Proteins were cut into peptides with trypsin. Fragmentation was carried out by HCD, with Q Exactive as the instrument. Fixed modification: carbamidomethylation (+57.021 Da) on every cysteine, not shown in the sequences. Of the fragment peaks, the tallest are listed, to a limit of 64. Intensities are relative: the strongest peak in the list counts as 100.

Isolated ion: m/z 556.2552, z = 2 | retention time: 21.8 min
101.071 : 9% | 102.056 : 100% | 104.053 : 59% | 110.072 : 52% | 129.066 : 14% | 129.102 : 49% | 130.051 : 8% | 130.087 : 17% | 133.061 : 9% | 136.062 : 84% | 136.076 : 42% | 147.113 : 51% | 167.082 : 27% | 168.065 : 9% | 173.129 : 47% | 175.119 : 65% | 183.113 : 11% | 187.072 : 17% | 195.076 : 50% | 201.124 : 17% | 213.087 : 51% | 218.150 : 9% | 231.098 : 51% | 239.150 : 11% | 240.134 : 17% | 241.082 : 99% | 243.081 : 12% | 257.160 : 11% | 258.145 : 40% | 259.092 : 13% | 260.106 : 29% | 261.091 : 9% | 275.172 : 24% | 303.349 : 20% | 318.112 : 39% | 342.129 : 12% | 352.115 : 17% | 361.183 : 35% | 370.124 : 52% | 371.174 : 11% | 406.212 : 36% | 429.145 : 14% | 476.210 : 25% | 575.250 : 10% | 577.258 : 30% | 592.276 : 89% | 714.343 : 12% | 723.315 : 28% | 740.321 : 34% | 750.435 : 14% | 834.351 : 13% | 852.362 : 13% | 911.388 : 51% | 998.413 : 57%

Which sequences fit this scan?
LSGNYTDADR
P(correct): 99%

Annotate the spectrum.
136.08: immonium Y
173.13: a2
175.12: y1
183.11: b2-H2O
201.12: b2
240.13: b3-H2O
258.15: b3
361.18: y3
476.21: y4
577.26: y5
740.32: y6
911.39: y8
998.41: y9

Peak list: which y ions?
y1, y3, y4, y5, y6, y8 and y9.

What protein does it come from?
Uncharacterized protein (BOX15_Mlig016227g2, A0A267FLH1), residues 58 to 67 (not unique: other genes encoding it, 4).